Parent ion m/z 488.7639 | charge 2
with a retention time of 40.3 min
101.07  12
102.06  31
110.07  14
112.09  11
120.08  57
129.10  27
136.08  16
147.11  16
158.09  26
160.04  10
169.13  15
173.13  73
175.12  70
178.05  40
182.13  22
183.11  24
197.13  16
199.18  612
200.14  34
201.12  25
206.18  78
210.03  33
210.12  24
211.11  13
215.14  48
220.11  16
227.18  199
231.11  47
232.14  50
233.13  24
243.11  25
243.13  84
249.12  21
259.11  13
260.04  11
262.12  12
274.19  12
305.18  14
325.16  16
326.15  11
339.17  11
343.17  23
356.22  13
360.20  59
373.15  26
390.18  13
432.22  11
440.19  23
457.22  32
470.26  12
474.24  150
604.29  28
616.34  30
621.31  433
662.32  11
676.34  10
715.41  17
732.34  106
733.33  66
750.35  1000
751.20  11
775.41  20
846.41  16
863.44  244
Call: LLEFNQGR
Probability correct: 0.99
Mods: none; Calculated mass: 975.5138 Da; Explained intensity: 80%; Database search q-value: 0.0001
Fragment matches: 175.12 y1, 232.14 y2, 360.20 y3, 474.24 y4, 621.31 y5, 750.35 y6, 863.44 y7, 227.18 b2, 356.22 b3, 158.09 y1-NH3, 343.17 y3-NH3, 457.22 y4-NH3, 604.29 y5-NH3, 732.34 y6-H2O, 733.33 y6-NH3, 846.41 y7-NH3, 199.18 a2, 215.14 internal-LE-CO, 243.11 internal-NQ, 243.13 internal-LE, 262.12 internal-FN, 390.18 internal-FNQ, 101.07 immonium Q, 102.06 immonium E, 112.09 immonium R-NH3, 120.08 immonium F

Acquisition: The peptides come from proteins digested with trypsin. Instrument = Q Exactive; fragmentation = HCD.